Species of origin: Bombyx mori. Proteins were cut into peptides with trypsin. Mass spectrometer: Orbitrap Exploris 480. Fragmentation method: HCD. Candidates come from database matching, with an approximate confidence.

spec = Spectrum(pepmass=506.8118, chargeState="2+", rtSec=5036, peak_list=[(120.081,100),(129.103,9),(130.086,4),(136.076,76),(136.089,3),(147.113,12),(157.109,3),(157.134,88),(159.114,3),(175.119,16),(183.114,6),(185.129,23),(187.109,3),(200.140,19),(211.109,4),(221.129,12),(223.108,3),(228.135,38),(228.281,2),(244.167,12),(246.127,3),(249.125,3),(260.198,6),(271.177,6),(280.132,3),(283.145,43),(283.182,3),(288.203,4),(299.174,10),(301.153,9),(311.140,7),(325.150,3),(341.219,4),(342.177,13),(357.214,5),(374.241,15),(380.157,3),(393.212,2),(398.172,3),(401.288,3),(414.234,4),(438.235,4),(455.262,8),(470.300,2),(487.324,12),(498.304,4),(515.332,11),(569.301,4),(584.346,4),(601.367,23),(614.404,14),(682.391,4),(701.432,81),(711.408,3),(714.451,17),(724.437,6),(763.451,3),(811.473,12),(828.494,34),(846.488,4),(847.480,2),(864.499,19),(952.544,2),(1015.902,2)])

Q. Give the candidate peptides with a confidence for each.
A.
* ALNLNLNLK: 0.99

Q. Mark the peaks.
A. [(129.103, "y1-H2O"), (130.086, "y1-NH3"), (147.113, "y1"), (157.134, "a2"), (185.129, "b2"), (244.167, "y4++"), (260.198, "y2"), (271.177, "a3"), (299.174, "b3"), (341.219, "LNL internal"), (342.177, "NLN internal"), (357.214, "y3-NH3"), (374.241, "y3"), (455.262, "LNLN internal"), (470.300, "y4-NH3"), (487.324, "y4"), (584.346, "y5-NH3"), (601.367, "y5"), (714.451, "y6"), (811.473, "y7-NH3"), (828.494, "y7")]